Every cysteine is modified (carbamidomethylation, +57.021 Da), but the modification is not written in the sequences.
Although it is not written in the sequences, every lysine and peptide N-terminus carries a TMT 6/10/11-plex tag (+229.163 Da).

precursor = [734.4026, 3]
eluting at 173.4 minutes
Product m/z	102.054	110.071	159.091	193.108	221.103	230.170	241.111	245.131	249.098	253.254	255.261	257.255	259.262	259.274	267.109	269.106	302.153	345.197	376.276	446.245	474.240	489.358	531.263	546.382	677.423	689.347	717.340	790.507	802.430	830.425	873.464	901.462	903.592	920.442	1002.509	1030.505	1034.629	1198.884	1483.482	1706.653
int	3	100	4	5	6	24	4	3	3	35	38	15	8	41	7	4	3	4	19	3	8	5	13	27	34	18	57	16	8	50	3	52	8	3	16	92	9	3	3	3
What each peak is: imm. E = 102.054; imm. H = 110.071; imm. W = 159.091; cleaved tag = 230.170; internal-HM-28 = 241.111; internal-ML = 245.131; internal-EH-18 = 249.098; internal-EH = 267.109; internal-HM = 269.106; internal-IMG = 302.153; b1 = 345.197; y1 = 376.276; a2 = 446.245; b2 = 474.240; y2 = 489.358; b3 = 531.263; y3 = 546.382; y4 = 677.423; a4 = 689.347; b4 = 717.340; y5 = 790.507; a5 = 802.430; b5 = 830.425; a6 = 873.464; b6 = 901.462; y6 = 903.592; a7 = 1002.509; b7 = 1030.505; y7 = 1034.629
Proposed peptide: DEGWLAEHMLIMGLK (almost certain)
Elemental formula: C94[13C]8H163N21[15N]2O26S2 | Calculated monoisotopic mass: 2200.1790 Da | Precursor mass error: +3.2 ppm | Matched intensity: 79% | Protein match: phosphoenolpyruvate carboxykinase (GTP) (MGAL_10B018446, A0A8B6CG53) | Protein positions: 279-293 | Organism: Mytilus galloprovincialis | Order taken from the database: none

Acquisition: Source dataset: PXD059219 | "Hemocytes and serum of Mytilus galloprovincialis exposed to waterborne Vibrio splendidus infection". The origin of the sample is Mytilus galloprovincialis. Peptides were produced with trypsin as the protease. The peptides were measured on LTQ Orbitrap Elite.